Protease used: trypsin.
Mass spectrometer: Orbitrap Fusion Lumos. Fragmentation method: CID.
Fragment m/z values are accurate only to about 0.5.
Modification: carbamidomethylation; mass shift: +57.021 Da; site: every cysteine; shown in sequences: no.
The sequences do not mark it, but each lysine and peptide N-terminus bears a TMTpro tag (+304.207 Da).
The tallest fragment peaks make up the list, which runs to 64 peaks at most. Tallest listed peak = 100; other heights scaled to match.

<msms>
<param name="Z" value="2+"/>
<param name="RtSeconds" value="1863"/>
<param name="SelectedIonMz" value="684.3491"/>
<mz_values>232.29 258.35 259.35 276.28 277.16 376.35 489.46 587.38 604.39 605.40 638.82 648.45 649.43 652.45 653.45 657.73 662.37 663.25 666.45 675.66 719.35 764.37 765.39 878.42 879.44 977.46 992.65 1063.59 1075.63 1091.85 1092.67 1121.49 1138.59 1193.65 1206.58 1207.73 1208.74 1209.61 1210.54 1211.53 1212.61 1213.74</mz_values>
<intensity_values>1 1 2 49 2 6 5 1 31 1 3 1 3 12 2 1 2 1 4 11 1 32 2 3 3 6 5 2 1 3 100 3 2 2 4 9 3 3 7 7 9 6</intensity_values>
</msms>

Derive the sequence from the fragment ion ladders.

From precursor m/z 684.3491 and charge 2+, the neutral mass comes to 1366.684 Da.

y ions read from the C-terminal end; the starting point is water plus a proton (19.018):
y2 276.28: +257.26 = a gap that may be A + W, or C(+57.02) + P, or E + Q, or R + T (this step gives no order)
y? 604.39: +328.11 = an unread stretch
y? 879.44: +275.05 = a gap that may be C(+57.02) + D, or F + Q, or M(+15.99) + Q (this step gives no order)
y? 992.65: +113.21 = L/I
From the end of the y ladder to the whole peptide (MH+): 375.04 = A with the terminal +304.21

Here is the b series, read from the N-terminus and starting from a proton (1.007):
b1 376.35: +375.34 = A with the terminal +304.21
b2 489.46: +113.11 = L/I
b3 649.43: +159.97 = C(+57.02)
b4 764.37: +114.94 = D
b5 878.42: +114.05 = N
b6 977.46: +99.04 = V
b7 1092.67: +115.21 = D
b8 1193.65: +100.98 = T
Delta (MH+ - H2O - last b): 156.03 = R

It matches ALCDNVDTR, which is 1366.684 Da by calculation. Note that the steps do not separate L from I.

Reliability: 0.99
Fragment ions: 1092.67: b7, 276.28: y2, 764.37: b4, 604.39: y5, 675.66: p-H2O 2+, 977.46: b6, 376.35: b1, 992.65: y8, 489.46: b2, 649.43: b3, 879.44: y7, 878.42: b5, 259.35: y2-NH3, 1193.65: b8, 765.39: b4 13C, 605.40: y5 13C, 1075.63: b7-NH3